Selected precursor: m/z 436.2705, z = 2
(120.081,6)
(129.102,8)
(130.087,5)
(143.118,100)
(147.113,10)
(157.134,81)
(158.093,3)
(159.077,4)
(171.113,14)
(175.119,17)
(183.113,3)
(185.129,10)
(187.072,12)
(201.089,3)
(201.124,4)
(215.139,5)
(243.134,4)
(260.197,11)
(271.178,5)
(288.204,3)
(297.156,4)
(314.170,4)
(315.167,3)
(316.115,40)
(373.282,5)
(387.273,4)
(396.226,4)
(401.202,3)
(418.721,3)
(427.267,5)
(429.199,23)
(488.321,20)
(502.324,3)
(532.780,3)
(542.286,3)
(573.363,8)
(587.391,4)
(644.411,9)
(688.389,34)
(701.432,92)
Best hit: GIGGVTVLR (confidence 99%)
Modifications: none
Calculated monoisotopic mass: 870.5287 Da
Backbone bonds with an ion: 7 of 8
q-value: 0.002
Measured neutral mass: 870.526 Da
Peak identities:
175.119 y(1)
288.204 y(2)
387.273 y(3)
488.321 y(4)
587.391 y(5)
644.411 y(6)
701.432 y(7)
171.113 b(2)
158.093 y(1)-17
271.178 y(2)-17
143.118 a(2)
427.267 precursor-18^2
183.113 int. VT-18
201.124 int. VT
315.167 int. GGVT

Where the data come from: Digestion enzyme: trypsin. Fragmentation technique: HCD.